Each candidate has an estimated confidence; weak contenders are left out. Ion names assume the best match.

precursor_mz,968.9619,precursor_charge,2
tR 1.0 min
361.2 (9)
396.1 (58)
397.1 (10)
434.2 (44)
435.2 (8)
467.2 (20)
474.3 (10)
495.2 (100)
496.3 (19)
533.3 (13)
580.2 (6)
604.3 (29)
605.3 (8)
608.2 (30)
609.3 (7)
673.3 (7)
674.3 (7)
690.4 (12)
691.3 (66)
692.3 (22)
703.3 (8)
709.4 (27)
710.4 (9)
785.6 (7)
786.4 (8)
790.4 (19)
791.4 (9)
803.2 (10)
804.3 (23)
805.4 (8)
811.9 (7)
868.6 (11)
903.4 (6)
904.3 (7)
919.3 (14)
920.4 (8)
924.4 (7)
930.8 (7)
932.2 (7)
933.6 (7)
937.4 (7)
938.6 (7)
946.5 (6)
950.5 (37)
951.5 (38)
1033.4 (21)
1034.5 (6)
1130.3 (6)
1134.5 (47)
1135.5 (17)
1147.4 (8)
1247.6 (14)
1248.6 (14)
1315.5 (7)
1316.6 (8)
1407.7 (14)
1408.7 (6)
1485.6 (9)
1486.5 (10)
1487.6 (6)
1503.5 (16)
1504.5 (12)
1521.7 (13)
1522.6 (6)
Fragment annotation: 1134.5 y11+, 434.2 y4+, 604.3 y6+, 1033.4 y10+, 790.4 y8+, 1135.5 y11+ isotope, 1247.6 y12+, 1407.7 y13+, 919.3 y9+, 533.3 y5+, 1521.7 y14+, 690.4 b6+, 868.6 y16++, 1486.5 b14-NH3+, 803.2 b7+, 791.4 y8+ isotope, 1485.6 b14-H2O+, 1147.4 b10+, 920.4 y9+ isotope, 786.4 b7-NH3+, 435.2 y4+ isotope, 703.3 y7+, 605.3 y6+ isotope, 811.9 y15++, 673.3 b6-NH3+, 1315.5 b12-H2O+, 904.3 b8+, 1522.6 y14+ isotope, 1487.6 b14-NH3+ isotope, 1034.5 y10+ isotope, 1408.7 y13+ isotope, 1130.3 b10-NH3+
Putative peptide: SNLTNC(cam)ITNESVAVTADK - 0.99
Elemental formula: C78H133N23O32S | Theoretical neutral mass: 1935.9208 Da | Bond coverage: 13 of 17 | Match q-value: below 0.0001

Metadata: Proteins were proteolysed with trypsin. The data come from LTQ Orbitrap Velos. Fragment tolerance: 0.5 m/z.